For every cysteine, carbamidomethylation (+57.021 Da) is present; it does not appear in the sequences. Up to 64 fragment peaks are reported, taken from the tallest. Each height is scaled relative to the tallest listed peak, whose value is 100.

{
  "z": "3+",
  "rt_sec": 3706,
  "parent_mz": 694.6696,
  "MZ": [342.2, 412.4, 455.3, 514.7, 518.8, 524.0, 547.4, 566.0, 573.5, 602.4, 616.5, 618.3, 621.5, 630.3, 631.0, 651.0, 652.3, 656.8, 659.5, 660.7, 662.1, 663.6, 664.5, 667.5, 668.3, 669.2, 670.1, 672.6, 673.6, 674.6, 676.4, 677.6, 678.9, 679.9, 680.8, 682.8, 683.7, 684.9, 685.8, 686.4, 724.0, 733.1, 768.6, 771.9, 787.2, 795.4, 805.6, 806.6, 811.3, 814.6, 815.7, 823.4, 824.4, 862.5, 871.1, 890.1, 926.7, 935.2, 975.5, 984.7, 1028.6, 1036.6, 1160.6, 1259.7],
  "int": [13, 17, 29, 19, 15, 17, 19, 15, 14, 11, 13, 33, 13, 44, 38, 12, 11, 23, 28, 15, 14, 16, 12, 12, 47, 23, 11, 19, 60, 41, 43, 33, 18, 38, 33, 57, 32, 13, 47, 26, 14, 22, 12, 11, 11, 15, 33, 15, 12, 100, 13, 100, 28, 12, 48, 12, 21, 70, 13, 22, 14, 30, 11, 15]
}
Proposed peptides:
1. (carb)-AVQLYQQTANVFENEER	80%
2. anything else	20%
Neutral mass: 2080.987 Da
Annotated peaks:
* 342.2 = b3
* 412.4 = y6^2
* 455.3 = b4
* 518.8 = y8^2
* 524.0 = b9^2
* 547.4 = y4
* 618.3 = b5
* 621.5 = b11-H2O^2
* 630.3 = b11^2
* 676.4 = y5
* 724.0 = y12-H2O^2
* 733.1 = y12^2
* 768.6 = b13^2
* 814.6 = y13^2
* 823.4 = y6
* 824.4 = y6 M+1
* 871.1 = y14^2
* 890.1 = b15^2
* 935.2 = y15^2
* 975.5 = b8 or y16-H2O^2
* 984.7 = y16^2
* 1028.6 = b9-H2O
* 1036.6 = y8
* 1160.6 = b10
* 1259.7 = b11

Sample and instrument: The sample was prepared from Mus musculus. The peptides come from proteins digested with trypsin. Measured on Orbitrap Fusion ETD (CID). Fragments were measured at unit resolution, so match them within 0.5 m/z.